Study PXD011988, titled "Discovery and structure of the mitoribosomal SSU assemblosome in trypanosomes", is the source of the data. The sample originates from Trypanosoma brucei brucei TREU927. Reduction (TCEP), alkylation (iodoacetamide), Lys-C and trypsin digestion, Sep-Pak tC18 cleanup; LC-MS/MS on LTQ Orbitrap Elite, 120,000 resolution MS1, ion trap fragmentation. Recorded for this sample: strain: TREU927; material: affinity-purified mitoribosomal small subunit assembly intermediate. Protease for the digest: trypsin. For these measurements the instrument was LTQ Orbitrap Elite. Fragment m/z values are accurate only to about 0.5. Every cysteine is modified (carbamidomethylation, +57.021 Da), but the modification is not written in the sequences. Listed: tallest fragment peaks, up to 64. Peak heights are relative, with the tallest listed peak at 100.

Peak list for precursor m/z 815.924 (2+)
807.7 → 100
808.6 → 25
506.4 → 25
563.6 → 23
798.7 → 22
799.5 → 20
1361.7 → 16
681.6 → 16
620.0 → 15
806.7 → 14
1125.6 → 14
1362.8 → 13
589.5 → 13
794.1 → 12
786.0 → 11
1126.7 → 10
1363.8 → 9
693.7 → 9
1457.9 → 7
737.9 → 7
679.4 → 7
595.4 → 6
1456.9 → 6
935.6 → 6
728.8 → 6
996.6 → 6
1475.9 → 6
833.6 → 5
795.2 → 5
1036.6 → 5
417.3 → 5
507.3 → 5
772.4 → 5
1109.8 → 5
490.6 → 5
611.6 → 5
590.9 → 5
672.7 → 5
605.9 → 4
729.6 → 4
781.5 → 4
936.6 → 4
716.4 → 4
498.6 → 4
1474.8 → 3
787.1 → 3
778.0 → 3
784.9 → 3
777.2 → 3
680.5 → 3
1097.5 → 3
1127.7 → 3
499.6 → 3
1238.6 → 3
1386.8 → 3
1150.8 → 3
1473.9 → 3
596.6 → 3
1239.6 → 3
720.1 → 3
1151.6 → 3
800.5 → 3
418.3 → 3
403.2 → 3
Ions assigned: y(4) 506.4, y(6) 798.7, y(7) 935.6, y(8) 1036.6, y(9) 1150.8, y(11) 1361.7, y(11) 2+ 681.6, y(12) 1474.8, b(5) 595.4, b(7) 833.6, b(8) 996.6, b(9) 1125.6, b(9) 2+ 563.6, b(10) 1238.6, b(10) 2+ 620.0, b(11) 2+ 693.7, y(6)-NH3 781.5, y(12)-NH3 1457.9, b(6)-NH3 679.4, precursor-H2O 2+ 806.7, y(4) 13C 507.3, b(5) 13C 596.6, b(6)-NH3 13C 680.5, y(7) 13C 936.6, b(9) 13C 1126.7, b(10) 13C 1239.6, y(11) 13C 1362.8
Sequence: RLPNNTHYELFAR 0.99
Mods: none | Bonds covered: 10 of 12 | Protein match: Uncharacterized protein (Tb03.27F10.720, Q57WW0) | Neutral mass: 1629.833 Da